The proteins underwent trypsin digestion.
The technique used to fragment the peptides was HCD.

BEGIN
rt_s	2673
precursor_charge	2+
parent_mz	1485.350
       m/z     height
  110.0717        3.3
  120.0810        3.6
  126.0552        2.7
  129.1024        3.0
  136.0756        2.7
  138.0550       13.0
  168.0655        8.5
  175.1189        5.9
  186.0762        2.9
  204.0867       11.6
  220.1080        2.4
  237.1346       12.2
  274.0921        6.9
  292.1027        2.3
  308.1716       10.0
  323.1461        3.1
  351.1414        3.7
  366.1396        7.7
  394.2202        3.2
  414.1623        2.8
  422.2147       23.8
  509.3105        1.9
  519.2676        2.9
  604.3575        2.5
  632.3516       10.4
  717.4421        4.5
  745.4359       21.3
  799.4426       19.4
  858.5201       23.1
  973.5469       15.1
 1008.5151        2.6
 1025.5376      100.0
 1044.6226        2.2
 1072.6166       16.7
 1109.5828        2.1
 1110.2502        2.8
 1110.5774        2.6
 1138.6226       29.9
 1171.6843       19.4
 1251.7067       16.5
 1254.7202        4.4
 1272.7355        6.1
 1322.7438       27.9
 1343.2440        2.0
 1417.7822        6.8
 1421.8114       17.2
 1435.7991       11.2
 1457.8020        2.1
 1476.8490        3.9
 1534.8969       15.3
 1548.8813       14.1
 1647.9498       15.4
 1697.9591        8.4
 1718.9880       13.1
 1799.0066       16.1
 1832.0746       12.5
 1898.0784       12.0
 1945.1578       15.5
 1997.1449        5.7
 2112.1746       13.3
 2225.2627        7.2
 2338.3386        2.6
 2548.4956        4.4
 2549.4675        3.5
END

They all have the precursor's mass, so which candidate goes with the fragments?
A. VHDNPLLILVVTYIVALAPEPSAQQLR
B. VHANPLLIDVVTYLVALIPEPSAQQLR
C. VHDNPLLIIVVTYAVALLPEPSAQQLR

It is B, VHANPLLIDVVTYLVALIPEPSAQQLR. Matched ions (b and y): 6 for A, 33 for B and 14 for C.

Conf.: firm
Fragment matches:
* 110.0717 = immonium H
* 136.0756 = immonium Y
* 175.1189 = y1
* 237.1346 = b2
* 308.1716 = b3
* 323.1461 = HAN internal
* 394.2202 = a4
* 422.2147 = b4
* 519.2676 = b5
* 604.3575 = a6
* 632.3516 = b6
* 717.4421 = a7
* 745.4359 = b7
* 799.4426 = y7
* 858.5201 = b8
* 973.5469 = b9
* 1008.5151 = y9-NH3
* 1025.5376 = y9
* 1044.6226 = a10
* 1072.6166 = b10
* 1138.6226 = y10
* 1171.6843 = b11
* 1251.7067 = y11
* 1254.7202 = b12-H2O
* 1272.7355 = b12
* 1322.7438 = y12
* 1417.7822 = b13-H2O
* 1421.8114 = y13
* 1435.7991 = b13
* 1534.8969 = y14
* 1548.8813 = b14
* 1647.9498 = b15
* 1697.9591 = y15
* 1718.9880 = b16
* 1799.0066 = y16
* 1832.0746 = b17
* 1898.0784 = y17
* 1945.1578 = b18
* 1997.1449 = y18
* 2112.1746 = y19
* 2225.2627 = y20
* 2338.3386 = y21
* 2548.4956 = y23